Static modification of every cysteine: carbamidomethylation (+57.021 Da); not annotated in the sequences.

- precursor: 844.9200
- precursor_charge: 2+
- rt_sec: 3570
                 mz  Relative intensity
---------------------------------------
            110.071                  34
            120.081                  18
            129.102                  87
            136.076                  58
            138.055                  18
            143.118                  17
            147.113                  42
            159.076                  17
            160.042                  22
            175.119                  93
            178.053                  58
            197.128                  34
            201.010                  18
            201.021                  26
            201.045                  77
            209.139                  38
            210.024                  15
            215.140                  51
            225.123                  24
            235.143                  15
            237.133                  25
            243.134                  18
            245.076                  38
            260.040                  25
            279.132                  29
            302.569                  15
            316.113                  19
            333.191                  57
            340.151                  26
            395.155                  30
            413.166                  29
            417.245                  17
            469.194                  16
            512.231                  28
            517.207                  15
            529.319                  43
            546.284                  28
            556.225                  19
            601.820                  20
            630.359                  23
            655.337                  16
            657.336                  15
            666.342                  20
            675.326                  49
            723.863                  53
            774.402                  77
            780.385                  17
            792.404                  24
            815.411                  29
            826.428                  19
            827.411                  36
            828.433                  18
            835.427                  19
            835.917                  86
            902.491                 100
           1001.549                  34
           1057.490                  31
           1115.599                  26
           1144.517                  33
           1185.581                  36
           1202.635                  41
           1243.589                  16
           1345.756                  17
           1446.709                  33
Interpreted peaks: y1 +R (175.119); y3 +LE (417.245); y4 +E (546.284); y5 +E (675.326); y6 +V (774.402); y7 +K (902.491); y8 +V (1001.549); y9 +N (1115.599); y10 +S (1202.635); y10^2 (601.820); y11^2 +E (666.342); y12 +D (1446.709); y12^2 (723.863); y13^2 +L (780.385); b2 +EL (243.134); y11-H2O^2 (657.336); b2-H2O (225.123); b3-H2O (340.151); b4-H2O (469.194); b5-H2O (556.225); a2 (215.140); precursor-H2O^2 (835.917); int(DE) (245.076)
Match: ELDESNVKVEELER
Confidence: very strong
Modifications: none
Calculated mass: 1687.8265 Da
Explained intensity: 42%
Cleavages seen: 12 of 13
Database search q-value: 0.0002
Stretches of unproven order: L12-E13

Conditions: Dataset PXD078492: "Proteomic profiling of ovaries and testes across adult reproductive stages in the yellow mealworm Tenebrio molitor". Sampled organism(s): Tenebrio molitor. Cleaved with trypsin. Instrument: Q Exactive HF (fragmentation by HCD).